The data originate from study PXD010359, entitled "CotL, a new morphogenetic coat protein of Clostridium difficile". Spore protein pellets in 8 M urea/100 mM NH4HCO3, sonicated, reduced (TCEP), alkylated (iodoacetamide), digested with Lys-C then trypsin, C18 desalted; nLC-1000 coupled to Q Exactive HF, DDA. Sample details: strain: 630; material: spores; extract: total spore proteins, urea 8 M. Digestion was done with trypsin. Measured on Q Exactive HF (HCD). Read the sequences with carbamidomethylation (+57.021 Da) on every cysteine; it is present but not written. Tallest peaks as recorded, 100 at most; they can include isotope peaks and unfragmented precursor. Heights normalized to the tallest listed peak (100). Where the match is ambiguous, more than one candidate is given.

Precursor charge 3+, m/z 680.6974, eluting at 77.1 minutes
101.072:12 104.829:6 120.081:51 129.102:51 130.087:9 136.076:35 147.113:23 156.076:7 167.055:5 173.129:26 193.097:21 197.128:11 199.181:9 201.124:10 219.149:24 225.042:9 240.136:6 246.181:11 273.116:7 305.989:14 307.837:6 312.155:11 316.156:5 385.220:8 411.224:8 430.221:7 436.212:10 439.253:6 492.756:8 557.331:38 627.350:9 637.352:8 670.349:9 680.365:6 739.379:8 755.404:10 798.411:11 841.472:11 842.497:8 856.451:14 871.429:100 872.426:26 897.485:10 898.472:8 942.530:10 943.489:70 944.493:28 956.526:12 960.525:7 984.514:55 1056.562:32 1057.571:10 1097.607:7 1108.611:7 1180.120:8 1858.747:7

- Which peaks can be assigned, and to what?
  147.113 y1 | 385.220 y3 | 627.350 y5 | 755.404 y6 | 856.451 y7 | 943.489 y8 | 1056.562 y9 | 670.349 b6 | 871.429 b8 | 436.212 b8++ | 984.514 b9 | 492.756 b9++ | 1097.607 b10 | 129.102 y1-H2O | 130.087 y1-NH3 | 156.076 b3-H2O++ | 739.379 b7-H2O | 173.129 internal-LS-CO | 201.124 internal-LS | 101.072 imm Q | 872.426 b8 isotope | 944.493 y8 isotope | 1057.571 y9 isotope

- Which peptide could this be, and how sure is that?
  #1 N[+0.9840]GREVLSNIISTQIETHK, 95%

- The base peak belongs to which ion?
  The peak at m/z 871.429 comes from b8, that is, the first 8 residues (NGREVLSN), charge 1+.

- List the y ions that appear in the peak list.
  y1, y3, y5, y6, y7, y8 and y9.